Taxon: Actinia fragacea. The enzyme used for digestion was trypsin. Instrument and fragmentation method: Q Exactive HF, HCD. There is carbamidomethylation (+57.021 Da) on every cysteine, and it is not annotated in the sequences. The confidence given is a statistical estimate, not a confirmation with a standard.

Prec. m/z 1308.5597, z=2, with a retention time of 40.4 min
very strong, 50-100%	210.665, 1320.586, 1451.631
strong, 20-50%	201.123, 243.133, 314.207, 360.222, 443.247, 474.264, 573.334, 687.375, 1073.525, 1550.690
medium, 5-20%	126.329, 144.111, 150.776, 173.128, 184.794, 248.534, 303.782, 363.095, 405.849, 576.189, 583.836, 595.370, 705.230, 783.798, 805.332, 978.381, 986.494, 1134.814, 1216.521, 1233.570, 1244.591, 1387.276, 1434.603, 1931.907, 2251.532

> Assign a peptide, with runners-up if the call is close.
SIIESCDCTVMSCSGNQNVNNVK (almost certain, 99%)

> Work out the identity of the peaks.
{"173.128": "a2", "201.123": "b2", "243.133": "int(IE)", "314.207": "b3", "360.222": "y3", "363.095": "int(SCD)", "443.247": "b4", "474.264": "y4", "573.334": "y5", "687.375": "y6", "805.332": "b7", "986.494": "y9", "1073.525": "y10", "1216.521": "y11-NH3", "1233.570": "y11", "1320.586": "y12", "1434.603": "y13-NH3", "1451.631": "y13", "1550.690": "y14"}

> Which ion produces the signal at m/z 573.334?
Peak m/z 573.334 -> y5: the last 5 residues (VNNVK), charge 1+.

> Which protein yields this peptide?
GPI-anchored protein pfl2 (LOC116288024, A0A6P8H562, Actinia tenebrosa), residues 311 to 333.

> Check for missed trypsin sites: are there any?
No site was missed.

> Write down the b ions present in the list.
b2, b3, b4 and b7.